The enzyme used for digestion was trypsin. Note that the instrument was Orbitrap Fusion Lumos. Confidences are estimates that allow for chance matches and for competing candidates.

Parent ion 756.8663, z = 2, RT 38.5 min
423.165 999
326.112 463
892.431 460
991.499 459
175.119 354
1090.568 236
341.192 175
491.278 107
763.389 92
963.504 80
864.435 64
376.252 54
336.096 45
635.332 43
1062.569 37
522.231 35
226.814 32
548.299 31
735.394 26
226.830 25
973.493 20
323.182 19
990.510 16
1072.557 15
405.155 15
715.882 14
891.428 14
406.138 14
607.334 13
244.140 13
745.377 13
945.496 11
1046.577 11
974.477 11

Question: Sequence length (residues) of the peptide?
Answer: A total of 11 residues.

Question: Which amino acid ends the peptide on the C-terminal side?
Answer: Arginine, written R.

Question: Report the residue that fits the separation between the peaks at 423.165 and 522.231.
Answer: The observed gap, 99.066, agrees with the residue mass of valine (V), 99.068.

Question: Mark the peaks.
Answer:
175.12  y1
326.11  y2
423.17  y3
522.23  y4
376.25  b1
491.28  b2
548.30  b3
635.33  b4
763.39  b5
892.43  b6
991.50  b7
1090.57  b8
405.16  y3-H2O
406.14  y3-NH3
745.38  b5-H2O
973.49  b7-H2O
974.48  b7-NH3
1072.56  b8-H2O
607.33  a4
735.39  a5
864.44  a6
963.50  a7
1062.57  a8

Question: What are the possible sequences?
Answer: {"[TMTpro]-ADGSQEVVPC[Trioxidation]R": "90%"}